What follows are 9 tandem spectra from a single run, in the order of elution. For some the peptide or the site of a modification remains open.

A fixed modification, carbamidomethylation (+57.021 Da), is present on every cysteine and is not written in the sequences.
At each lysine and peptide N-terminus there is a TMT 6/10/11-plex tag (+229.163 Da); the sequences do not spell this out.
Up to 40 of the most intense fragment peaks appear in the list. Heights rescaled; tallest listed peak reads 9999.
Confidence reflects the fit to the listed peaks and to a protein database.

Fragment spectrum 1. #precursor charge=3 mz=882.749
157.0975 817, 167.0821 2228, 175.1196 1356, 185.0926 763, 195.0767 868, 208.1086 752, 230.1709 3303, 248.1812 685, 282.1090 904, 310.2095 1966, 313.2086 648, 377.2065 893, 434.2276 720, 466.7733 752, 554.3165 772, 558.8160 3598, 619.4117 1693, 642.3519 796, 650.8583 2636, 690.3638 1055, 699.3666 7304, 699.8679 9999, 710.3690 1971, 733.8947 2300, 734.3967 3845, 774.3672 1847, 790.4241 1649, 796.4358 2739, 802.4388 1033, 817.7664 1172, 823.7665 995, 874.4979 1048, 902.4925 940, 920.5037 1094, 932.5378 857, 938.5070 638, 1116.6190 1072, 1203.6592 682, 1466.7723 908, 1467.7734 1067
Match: M[+15.9949]GPSSS[+79.9663]PIPS[+79.9663]PSPSPTDSKR - tentative or M[+15.9949]GPS[+79.9663]SSPIPS[+79.9663]PSPSPTDSKR - speculative or M[+15.9949]GPSS[+79.9663]SPIPS[+79.9663]PSPSPTDSKR - speculative
The site of the modification is ambiguous.
Fragment assignments under the best match:
| m/z | ion |
|---|---|
| 175.12 | y1 |
| 230.17 | intact tag |
| 310.21 | y3^2 |
| 377.21 | b1 |
| 434.23 | b2 |
| 466.77 | y6^2 |
| 554.32 | b4-CH4SO |
| 558.82 | y8^2 |
| 619.41 | y3 |
| 642.35 | y10-NH3^2 |
| 650.86 | y10^2 |
| 733.89 | y12-H3PO4^2 |
| 734.40 | y12-H3PO4^2+i |
| 774.37 | b6-H3PO4 |
| 932.54 | y6 |
| 1116.62 | y8 |
| 1203.66 | y9 |
| 1466.77 | y12-H3PO4 |
| 1467.77 | y12-H3PO4+i |

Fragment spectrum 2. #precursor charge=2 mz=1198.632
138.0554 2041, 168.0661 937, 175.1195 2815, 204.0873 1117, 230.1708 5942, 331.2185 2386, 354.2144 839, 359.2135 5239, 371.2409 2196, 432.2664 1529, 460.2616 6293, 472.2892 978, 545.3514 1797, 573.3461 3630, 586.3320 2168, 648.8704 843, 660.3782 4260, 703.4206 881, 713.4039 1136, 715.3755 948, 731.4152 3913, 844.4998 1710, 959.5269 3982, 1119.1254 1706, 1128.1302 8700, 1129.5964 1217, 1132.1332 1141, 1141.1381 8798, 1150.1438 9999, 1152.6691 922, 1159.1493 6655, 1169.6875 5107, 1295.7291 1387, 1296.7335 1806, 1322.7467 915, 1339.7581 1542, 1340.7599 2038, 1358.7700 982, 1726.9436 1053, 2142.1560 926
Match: ETISAIDTS[+79.9663]PKENTPVR - good
Fragment assignments:
| m/z | ion |
|---|---|
| 175.12 | y1 |
| 230.17 | intact tag |
| 331.22 | a1 |
| 354.21 | y3-NH3 |
| 359.21 | b1 |
| 371.24 | y3 |
| 432.27 | a2 |
| 460.26 | b2 |
| 472.29 | y4 |
| 545.35 | a3 |
| 573.35 | b3 |
| 586.33 | y5 |
| 660.38 | b4 |
| 703.42 | a5 |
| 713.40 | b5-H2O |
| 715.38 | y6 |
| 731.42 | b5 |
| 844.50 | b6 |
| 959.53 | b7 |
| 1129.60 | b9-H3PO4 |
| 1152.67 | y8-NH3 |
| 1169.69 | y8 |
| 1339.76 | y10-H3PO4 |
| 1340.76 | y10-H3PO4+i |

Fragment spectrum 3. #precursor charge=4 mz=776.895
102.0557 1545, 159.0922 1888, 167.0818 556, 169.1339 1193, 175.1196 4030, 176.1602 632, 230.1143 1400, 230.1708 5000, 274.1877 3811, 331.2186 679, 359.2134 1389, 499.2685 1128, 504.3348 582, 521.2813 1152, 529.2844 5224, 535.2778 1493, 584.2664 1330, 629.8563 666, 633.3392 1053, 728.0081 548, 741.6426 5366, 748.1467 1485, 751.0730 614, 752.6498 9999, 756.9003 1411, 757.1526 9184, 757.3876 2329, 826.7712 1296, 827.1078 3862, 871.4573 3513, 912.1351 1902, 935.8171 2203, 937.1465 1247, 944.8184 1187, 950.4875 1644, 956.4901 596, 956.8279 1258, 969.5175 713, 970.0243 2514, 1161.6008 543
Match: ETS[+79.9663]PTRGEPVPAWEGKSPEQEVR - fair or ET[+79.9663]SPTRGEPVPAWEGKSPEQEVR - speculative
The site of the modification is ambiguous.
Fragment assignments under the best match:
| m/z | ion |
|---|---|
| 102.06 | E immonium |
| 159.09 | W immonium |
| 175.12 | y1 |
| 230.17 | intact tag |
| 274.19 | y2 |
| 331.22 | a1 |
| 359.21 | b1 |
| 529.28 | b3-H3PO4 |
| 535.28 | b8-H3PO4^2 |
| 584.27 | b8^2 |
| 629.86 | y9^2 |
| 633.34 | b10-H3PO4^2 |
| 757.39 | y6 |
| 826.77 | y20^3 |
| 871.46 | y13^2 |
| 969.52 | y15^2 |

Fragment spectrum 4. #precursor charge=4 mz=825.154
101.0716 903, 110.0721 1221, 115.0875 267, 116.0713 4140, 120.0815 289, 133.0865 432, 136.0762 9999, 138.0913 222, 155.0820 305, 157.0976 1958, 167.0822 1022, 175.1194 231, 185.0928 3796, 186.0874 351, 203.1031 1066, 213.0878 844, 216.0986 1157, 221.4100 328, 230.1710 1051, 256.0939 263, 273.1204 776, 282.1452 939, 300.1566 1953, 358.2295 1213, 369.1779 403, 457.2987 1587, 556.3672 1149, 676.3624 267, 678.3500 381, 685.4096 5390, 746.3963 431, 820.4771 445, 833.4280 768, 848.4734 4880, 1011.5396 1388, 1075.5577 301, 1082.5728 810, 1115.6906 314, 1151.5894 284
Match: QVVEYYASQGIS[+79.9663]PGAPRPSTPAM[+15.9949]TPSPSP - speculative or QVVEYYASQGISPGAPRPST[+79.9663]PAM[+15.9949]TPSPSP - speculative or QVVEYYASQGISPGAPRPSTPAM[+15.9949]T[+79.9663]PSPSP - speculative or QVVEYYAS[+79.9663]QGISPGAPRPSTPAM[+15.9949]TPSPSP - speculative
The site of the modification is ambiguous.
Fragment assignments under the best match:
| m/z | ion |
|---|---|
| 101.07 | Q immonium |
| 116.07 | y1 |
| 136.08 | Y immonium |
| 155.08 | internal PG |
| 185.09 | y2-H2O |
| 186.09 | internal QG |
| 203.10 | y2 |
| 216.10 | internal SQ |
| 230.17 | intact tag |
| 273.12 | internal SQG |
| 282.15 | y3-H2O |
| 300.16 | y3 |
| 358.23 | b1 |
| 369.18 | y4-H2O |
| 457.30 | b2 |
| 556.37 | b3 |
| 685.41 | b4 |
| 820.48 | a5 |
| 848.47 | b5 |
| 1011.54 | b6 |
| 1082.57 | b7 |
| 1151.59 | b8-H2O |

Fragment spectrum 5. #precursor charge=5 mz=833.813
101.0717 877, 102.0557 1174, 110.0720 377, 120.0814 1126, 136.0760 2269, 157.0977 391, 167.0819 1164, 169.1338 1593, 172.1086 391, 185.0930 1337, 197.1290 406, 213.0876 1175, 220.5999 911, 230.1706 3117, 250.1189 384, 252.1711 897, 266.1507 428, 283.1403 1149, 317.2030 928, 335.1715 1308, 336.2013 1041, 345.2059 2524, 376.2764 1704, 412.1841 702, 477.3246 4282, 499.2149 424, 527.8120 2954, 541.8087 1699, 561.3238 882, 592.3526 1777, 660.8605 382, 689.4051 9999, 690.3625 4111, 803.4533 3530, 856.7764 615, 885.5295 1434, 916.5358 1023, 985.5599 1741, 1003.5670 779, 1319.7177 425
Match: SPFEIISPPAS[+79.9663]PPEM[+15.9949]TGQRVPSAPGQES[+79.9663]PVPDTK - speculative or SPFEIIS[+79.9663]PPASPPEM[+15.9949]TGQRVPSAPGQES[+79.9663]PVPDTK - speculative or SPFEIIS[+79.9663]PPAS[+79.9663]PPEM[+15.9949]TGQRVPSAPGQESPVPDTK - speculative or SPFEIISPPASPPEM[+15.9949]TGQRVPS[+79.9663]APGQES[+79.9663]PVPDTK - speculative
The site of the modification is ambiguous.
Fragment assignments under the best match:
| m/z | ion |
|---|---|
| 101.07 | Q immonium |
| 102.06 | E immonium |
| 120.08 | F immonium |
| 157.10 | internal SP-CO |
| 167.08 | internal SP-H2O |
| 169.13 | internal VP-CO |
| 185.09 | internal SP |
| 197.13 | internal VP |
| 213.09 | internal PD |
| 230.17 | intact tag |
| 266.15 | internal PPA |
| 283.14 | internal PGQ |
| 317.20 | b1 |
| 336.20 | y4-H2O^2 |
| 345.21 | y4^2 |
| 376.28 | y1 |
| 412.18 | internal PGQE |
| 477.32 | y2 |
| 561.32 | b3 |
| 592.35 | y3 |
| 689.41 | y4 |
| 690.36 | b4 |
| 803.45 | b5 |
| 885.53 | y6 |
| 916.54 | b6 |
| 985.56 | b7-H2O |
| 1003.57 | b7 |

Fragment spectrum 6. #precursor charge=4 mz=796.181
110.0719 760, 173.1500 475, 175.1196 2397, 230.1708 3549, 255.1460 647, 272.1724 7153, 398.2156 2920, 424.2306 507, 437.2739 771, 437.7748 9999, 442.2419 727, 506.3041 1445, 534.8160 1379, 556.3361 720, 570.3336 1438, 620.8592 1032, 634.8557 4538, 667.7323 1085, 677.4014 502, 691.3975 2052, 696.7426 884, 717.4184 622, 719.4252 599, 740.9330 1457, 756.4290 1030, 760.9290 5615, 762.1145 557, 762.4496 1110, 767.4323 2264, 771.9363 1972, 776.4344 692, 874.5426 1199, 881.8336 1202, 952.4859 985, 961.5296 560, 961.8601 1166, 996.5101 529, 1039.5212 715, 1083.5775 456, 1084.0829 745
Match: AKTDHGAEIVYKSPVVSGDTS[+79.9663]PR - good or AKTDHGAEIVYKSPVVSGDT[+79.9663]SPR - speculative
The site of the modification is ambiguous.
Fragment assignments under the best match:
| m/z | ion |
|---|---|
| 110.07 | H immonium |
| 175.12 | y1 |
| 230.17 | intact tag |
| 255.15 | y2-NH3 |
| 272.17 | y2 |
| 437.77 | b4^2 |
| 442.24 | y4-H3PO4 |
| 506.30 | b5^2 |
| 534.82 | b6^2 |
| 570.33 | b7^2 |
| 634.86 | b8^2 |
| 667.73 | b12^3 |
| 691.40 | b9^2 |
| 696.74 | b13^3 |
| 740.93 | b10^2 |
| 762.11 | b15^3 |
| 762.45 | b15^3+i |
| 874.54 | b4 |
| 996.51 | y10-H3PO4 |

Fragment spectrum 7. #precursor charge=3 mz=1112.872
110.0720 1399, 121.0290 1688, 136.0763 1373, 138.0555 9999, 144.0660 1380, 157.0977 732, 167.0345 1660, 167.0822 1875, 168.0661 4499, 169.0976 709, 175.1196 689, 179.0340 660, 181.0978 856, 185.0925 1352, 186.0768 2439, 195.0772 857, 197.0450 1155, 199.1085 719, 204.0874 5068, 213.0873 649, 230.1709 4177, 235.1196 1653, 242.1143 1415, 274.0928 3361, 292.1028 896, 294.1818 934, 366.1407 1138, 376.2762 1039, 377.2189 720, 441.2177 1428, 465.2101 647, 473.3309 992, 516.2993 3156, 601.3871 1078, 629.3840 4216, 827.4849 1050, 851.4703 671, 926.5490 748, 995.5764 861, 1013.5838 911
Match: GTQLPTVSPS[+79.9663]PPVM[+15.9949]IPTVPHTEYIEGS[+79.9663]P - tentative or GTQLPTVS[+79.9663]PSPPVM[+15.9949]IPTVPHTEYIEGS[+79.9663]P - speculative or GTQLPTVSPS[+79.9663]PPVM[+15.9949]IPTVPHT[+79.9663]EYIEGSP - speculative
The site of the modification is ambiguous.
Fragment assignments under the best match:
| m/z | ion |
|---|---|
| 110.07 | H immonium |
| 136.08 | Y immonium |
| 185.09 | y2-H3PO4 |
| 230.17 | intact tag |
| 242.11 | y3-H3PO4 |
| 294.18 | internal PPV |
| 441.22 | internal PPVM[+15.9949] |
| 465.21 | internal PHTE |
| 516.30 | b3 |
| 601.39 | a4 |
| 629.38 | b4 |
| 827.48 | b6 |
| 926.55 | b7 |
| 995.58 | b8-H2O |
| 1013.58 | b8 |

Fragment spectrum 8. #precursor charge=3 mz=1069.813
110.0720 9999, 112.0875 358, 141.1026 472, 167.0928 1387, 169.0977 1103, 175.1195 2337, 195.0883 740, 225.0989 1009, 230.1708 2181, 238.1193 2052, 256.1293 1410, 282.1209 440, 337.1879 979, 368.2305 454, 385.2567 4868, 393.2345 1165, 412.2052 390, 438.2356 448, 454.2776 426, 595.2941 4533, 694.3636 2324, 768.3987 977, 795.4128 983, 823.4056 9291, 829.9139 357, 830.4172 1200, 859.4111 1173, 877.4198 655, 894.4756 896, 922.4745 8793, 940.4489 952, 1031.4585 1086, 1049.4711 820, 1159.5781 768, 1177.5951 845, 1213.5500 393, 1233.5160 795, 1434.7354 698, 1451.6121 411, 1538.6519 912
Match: YSDVEVPASVTGHSFASDGDSGTCS[+79.9663]PLR - tentative or YSDVEVPASVTGHSFAS[+79.9663]DGDSGTCSPLR - speculative
The site of the modification is ambiguous.
Fragment assignments under the best match:
| m/z | ion |
|---|---|
| 110.07 | H immonium |
| 112.09 | R-NH3 immonium |
| 141.10 | internal PA-CO |
| 167.09 | internal GH-CO |
| 169.10 | internal PA |
| 175.12 | y1 |
| 195.09 | internal GH |
| 225.10 | internal HS |
| 230.17 | intact tag |
| 238.12 | internal PAS-H2O |
| 256.13 | internal PAS |
| 282.12 | internal GHS |
| 368.23 | y3-NH3 |
| 385.26 | y3 |
| 393.23 | b1 |
| 454.28 | y4-H3PO4 |
| 595.29 | b3 |
| 694.36 | b4 |
| 795.41 | a5 |
| 823.41 | b5 |
| 829.91 | b14^2 |
| 859.41 | y8-H3PO4 |
| 894.48 | a6 |
| 922.47 | b6 |
| 1031.46 | y10-H3PO4 |
| 1159.58 | b9-H2O |
| 1177.60 | b9 |
| 1233.52 | y12-H3PO4 |
| 1434.74 | b12 |
| 1538.65 | y15-H3PO4 |

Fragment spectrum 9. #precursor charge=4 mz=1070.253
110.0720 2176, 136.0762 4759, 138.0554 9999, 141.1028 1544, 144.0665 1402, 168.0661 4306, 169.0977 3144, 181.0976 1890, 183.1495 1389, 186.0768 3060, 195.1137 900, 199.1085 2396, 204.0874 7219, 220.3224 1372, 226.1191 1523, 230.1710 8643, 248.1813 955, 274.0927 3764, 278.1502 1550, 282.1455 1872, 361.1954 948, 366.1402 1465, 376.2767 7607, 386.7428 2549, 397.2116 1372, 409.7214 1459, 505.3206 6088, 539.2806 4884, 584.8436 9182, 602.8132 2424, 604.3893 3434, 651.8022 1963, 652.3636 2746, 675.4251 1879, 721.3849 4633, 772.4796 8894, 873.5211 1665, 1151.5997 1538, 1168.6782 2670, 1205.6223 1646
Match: GHDLS[+79.9663]PLASDILTNTS[+79.9663]GSM[+15.9949]DEGDDYLPPTTPAVEK - speculative or GHDLS[+79.9663]PLASDILTNTSGS[+79.9663]M[+15.9949]DEGDDYLPPTTPAVEK - speculative or GHDLS[+79.9663]PLASDILT[+79.9663]NTSGSM[+15.9949]DEGDDYLPPTTPAVEK - speculative or GHDLS[+79.9663]PLASDILTNT[+79.9663]SGSM[+15.9949]DEGDDYLPPTTPAVEK - speculative
The site of the modification is ambiguous.
Fragment assignments under the best match:
| m/z | ion |
|---|---|
| 110.07 | H immonium |
| 136.08 | Y immonium |
| 141.10 | internal PA-CO |
| 169.10 | internal PA |
| 181.10 | internal PT-H2O |
| 195.11 | internal PP |
| 199.11 | internal PT |
| 230.17 | intact tag |
| 361.20 | b5-H3PO4^2 |
| 376.28 | y1 |
| 386.74 | y5^2 |
| 397.21 | internal PPTT |
| 409.72 | b6-H3PO4^2 |
| 505.32 | y2 |
| 539.28 | b3 |
| 584.84 | y9^2 |
| 602.81 | b10-H3PO4^2 |
| 604.39 | y3 |
| 651.80 | b10^2 |
| 652.36 | b4 |
| 675.43 | y4 |
| 721.38 | b5-H3PO4 |
| 772.48 | y5 |
| 873.52 | y6 |
| 1168.68 | y9 |

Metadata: The analysed material came from Mus musculus. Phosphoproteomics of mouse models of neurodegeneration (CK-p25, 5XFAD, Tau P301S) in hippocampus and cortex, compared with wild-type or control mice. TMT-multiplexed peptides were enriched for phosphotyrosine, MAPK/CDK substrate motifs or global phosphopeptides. Experimental condition: method: TMT labelled, phosphopeptide enrichment, LC-MS/MS. Peptides were produced with trypsin as the protease. Fragmentation: HCD.